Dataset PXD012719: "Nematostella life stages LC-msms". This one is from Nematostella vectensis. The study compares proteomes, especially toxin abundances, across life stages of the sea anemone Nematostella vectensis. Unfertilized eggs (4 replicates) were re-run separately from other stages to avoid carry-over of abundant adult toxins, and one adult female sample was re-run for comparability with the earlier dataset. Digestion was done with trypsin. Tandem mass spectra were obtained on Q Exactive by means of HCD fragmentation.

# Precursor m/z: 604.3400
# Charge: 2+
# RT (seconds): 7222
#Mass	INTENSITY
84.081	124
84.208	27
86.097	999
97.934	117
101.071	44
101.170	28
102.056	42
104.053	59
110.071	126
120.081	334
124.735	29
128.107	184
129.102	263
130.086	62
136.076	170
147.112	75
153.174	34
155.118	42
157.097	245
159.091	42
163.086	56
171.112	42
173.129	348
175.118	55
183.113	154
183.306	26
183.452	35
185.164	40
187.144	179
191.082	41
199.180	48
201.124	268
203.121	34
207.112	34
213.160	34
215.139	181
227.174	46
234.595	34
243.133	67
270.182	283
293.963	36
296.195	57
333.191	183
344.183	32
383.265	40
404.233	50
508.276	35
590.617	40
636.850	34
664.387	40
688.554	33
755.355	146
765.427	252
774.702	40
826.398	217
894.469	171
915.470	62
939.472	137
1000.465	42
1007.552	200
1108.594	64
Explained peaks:
147.112 → y1
333.191 → y2
404.233 → y3
765.427 → y6
894.469 → y7
1007.552 → y8
1108.594 → y9
201.124 → b2
129.102 → y1-18
130.086 → y1-17
183.113 → b2-18
296.195 → b3-18
173.129 → a2
187.144 → int(TL-28)
215.139 → int(TL)
243.133 → int(LE)
344.183 → int(TLE)
84.081 → immonium K-17
86.097 → immonium L/I
102.056 → immonium E
120.081 → immonium F
159.091 → immonium W
Best match: VTLETFLAWK
Est. probability: 99%
Molecular formula: C59H90N12O15 | Precursor error: +0.5 ppm | Bonds covered: 7 of 9 | Protein: Zinc finger CCCH domain-containing protein 15 (NEMVEDRAFT_v1g99499, A7S076) | Residues: 168-177 | Stretches of unproven order: T5-L7